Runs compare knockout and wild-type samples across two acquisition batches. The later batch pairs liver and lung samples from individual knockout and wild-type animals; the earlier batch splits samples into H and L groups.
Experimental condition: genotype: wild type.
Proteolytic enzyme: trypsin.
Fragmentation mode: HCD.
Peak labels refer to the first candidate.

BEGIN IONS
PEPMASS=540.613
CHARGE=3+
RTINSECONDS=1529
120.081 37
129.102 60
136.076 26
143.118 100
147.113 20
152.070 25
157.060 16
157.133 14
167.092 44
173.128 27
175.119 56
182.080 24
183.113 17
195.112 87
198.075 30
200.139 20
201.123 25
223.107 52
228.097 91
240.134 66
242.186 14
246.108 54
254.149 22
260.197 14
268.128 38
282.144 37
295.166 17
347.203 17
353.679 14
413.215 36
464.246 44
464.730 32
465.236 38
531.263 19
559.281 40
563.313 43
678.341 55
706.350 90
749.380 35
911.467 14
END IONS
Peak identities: 143.118 = a1, 175.119 = y1, 464.246 = y4, 563.313 = y5, 678.341 = y6, 749.380 = y7
Rank 1: [+57.0215]-LKEDTQVADVTTSR (prob. 10%) or LKE[+57.0215]DTQVADVTTSR (prob. 10%) or LKED[+57.0215]TQVADVTTSR (prob. 5%) or none of these (prob. 75%)
The peaks do not settle the modification site.